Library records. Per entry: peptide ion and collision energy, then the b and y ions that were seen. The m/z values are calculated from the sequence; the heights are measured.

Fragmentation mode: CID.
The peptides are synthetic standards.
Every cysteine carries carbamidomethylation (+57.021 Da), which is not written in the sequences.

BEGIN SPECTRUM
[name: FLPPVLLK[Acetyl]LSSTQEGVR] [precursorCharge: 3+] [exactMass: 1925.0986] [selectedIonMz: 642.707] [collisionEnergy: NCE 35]
Peak m/z | INTENSITY | annotation
261.160 | 18 | b2
274.187 | 4 | y2
294.659 | 2 | y5^2
331.209 | 5 | y3
345.182 | 9 | y6^2
358.213 | 2 | b3
388.698 | 3 | y7^2
432.215 | 8 | y8^2
455.265 | 4 | b4
460.251 | 10 | y4
475.807 | 18 | b8^2
488.757 | 13 | y9^2
532.349 | 13 | b9^2
554.334 | 3 | b5
573.809 | 13 | y10^2
575.865 | 12 | b10^2
588.310 | 11 | y5
619.381 | 8 | b11^2
630.351 | 65 | y11^2
667.418 | 9 | b6
669.905 | 1 | b12^2
686.893 | 5 | y12^2
689.358 | 14 | y6
733.935 | 8 | b13^2
736.428 | 2 | y13^2
776.390 | 13 | y7
780.502 | 8 | b7
784.954 | 3 | y14^2
798.456 | 10 | b14^2
826.967 | 17 | b15^2
833.480 | 100 | y15^2
863.422 | 19 | y8
876.501 | 28 | b16^2
890.022 | 3 | y16^2
950.607 | 8 | b8
976.506 | 12 | y9
1063.691 | 5 | b9
1150.723 | 4 | b10
END SPECTRUM

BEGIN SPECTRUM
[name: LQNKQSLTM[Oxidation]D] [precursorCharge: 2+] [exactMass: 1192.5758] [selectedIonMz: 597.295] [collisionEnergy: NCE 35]
Peak m/z | INTENSITY | annotation
242.150 | 28 | b2
281.080 | 26 | y2
356.193 | 8 | b3
382.128 | 60 | y3
457.259 | 6 | b8^2
476.724 | 4 | y8^2
484.288 | 10 | b4
495.212 | 17 | y4
530.776 | 37 | b9^2
540.753 | 19 | y9^2
582.244 | 15 | y5
612.346 | 23 | b5
699.378 | 20 | b6
710.303 | 16 | y6
812.462 | 79 | b7
838.398 | 16 | y7
913.510 | 41 | b8
952.440 | 100 | y8
END SPECTRUM

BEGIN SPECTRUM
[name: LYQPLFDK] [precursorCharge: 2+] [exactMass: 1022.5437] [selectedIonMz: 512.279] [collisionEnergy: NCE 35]
Peak m/z | INTENSITY | annotation
262.140 | 5 | y2
277.155 | 44 | b2
374.205 | 8 | y6^2
405.213 | 39 | b3
409.208 | 5 | y3
455.737 | 6 | y7^2
502.266 | 14 | b4
522.292 | 1 | y4
615.350 | 2 | b5
619.345 | 100 | y5
747.404 | 85 | y6
762.419 | 3 | b6
877.445 | 5 | b7
910.467 | 5 | y7
END SPECTRUM